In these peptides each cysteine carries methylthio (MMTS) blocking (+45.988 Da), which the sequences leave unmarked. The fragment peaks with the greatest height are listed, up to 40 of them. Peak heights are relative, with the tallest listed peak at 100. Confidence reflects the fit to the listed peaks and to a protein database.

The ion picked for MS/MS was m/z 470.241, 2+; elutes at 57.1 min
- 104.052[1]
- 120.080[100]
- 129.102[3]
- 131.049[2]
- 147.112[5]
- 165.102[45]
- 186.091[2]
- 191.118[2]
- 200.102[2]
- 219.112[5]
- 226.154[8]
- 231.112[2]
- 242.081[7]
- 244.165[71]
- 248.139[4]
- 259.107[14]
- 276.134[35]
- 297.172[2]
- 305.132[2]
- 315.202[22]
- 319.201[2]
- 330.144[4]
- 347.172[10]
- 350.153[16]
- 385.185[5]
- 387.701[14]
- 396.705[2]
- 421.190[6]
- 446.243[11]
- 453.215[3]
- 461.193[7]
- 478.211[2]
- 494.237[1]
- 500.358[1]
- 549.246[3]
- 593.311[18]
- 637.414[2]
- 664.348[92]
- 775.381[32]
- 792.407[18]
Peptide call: FQAFMAPK (99%)
Theoretical neutral mass: 938.4684 Da
Matched intensity: 83%
Cleavages seen: 7 of 7
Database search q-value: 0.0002
Observed mass: 938.467 Da
Ion assignments:
104.052 immonium M
120.080 immonium F
129.102 y1-H2O
147.112 y1
191.118 internal-AF-CO
200.102 internal-QA
219.112 internal-AF
226.154 y2-H2O
244.165 y2
248.139 a2
259.107 b2-NH3
276.134 b2
315.202 y3
330.144 b3-NH3
347.172 b3
350.153 internal-AFM
396.705 y7++
421.190 internal-AFMA
446.243 y4
478.211 internal-QAFM
494.237 b4
593.311 y5
664.348 y6
775.381 y7-NH3
792.407 y7

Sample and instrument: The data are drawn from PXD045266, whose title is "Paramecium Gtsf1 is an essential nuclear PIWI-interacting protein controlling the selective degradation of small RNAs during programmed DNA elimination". Sample organism: Paramecium triaurelia. Recorded for this sample: strain: 51; material: whole cells; time: about 1.5 h before onset of autogamy; extract: anti-FLAG immunoprecipitation. Digestion of the proteins employed trypsin. The instrument in this experiment was LTQ Orbitrap Elite.